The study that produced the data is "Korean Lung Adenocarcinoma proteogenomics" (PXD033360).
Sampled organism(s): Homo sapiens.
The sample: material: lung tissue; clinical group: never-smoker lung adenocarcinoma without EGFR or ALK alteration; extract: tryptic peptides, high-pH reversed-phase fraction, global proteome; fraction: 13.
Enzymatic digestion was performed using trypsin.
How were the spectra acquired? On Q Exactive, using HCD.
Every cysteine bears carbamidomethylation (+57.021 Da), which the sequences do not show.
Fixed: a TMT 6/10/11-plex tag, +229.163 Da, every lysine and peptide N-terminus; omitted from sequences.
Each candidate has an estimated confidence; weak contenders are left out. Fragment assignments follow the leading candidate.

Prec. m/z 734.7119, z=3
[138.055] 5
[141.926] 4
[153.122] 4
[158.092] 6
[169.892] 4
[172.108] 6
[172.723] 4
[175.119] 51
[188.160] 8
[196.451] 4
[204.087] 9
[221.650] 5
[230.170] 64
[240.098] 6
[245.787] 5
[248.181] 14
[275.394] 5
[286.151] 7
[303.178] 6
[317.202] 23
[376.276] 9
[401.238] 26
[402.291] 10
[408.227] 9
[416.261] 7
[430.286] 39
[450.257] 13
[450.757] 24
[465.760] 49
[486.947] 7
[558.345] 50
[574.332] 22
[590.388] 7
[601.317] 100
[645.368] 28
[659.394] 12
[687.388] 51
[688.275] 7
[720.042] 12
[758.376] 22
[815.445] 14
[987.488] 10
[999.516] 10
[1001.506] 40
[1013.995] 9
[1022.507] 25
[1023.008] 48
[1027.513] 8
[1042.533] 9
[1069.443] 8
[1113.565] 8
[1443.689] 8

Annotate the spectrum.
175.119 is y1 | 303.178 is y2 | 416.261 is y3 | 574.332 is y5 | 645.368 is y6 | 401.238 is y7^2 | 465.760 is y8^2 | 601.317 is y11^2 | 758.376 is y14^2 | 317.202 is b1 | 430.286 is b2 | 558.345 is b3 | 687.388 is b4 | 815.445 is b5 | 1001.506 is b7 | 158.092 is y1-NH3 | 286.151 is y2-NH3 | 1042.533 is y9-NH3 | 1113.565 is y10-NH3 | 402.291 is a2 | 659.394 is a4 | 230.170 is intact tag

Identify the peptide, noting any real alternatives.
SLQEQADAAEERAGTLQR [99%]

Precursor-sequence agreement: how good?
The m/z should be 734.7153 in theory, so the error is -4.6 ppm.

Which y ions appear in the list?
y1, y2, y3, y5, y6, y7, y8, y11 and y14.

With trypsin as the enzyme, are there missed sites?
Missed cleavage count: 1; located after R12.

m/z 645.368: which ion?
What appears at m/z 645.368 is y6, namely the last 6 residues (AGTLQR), charge 1+.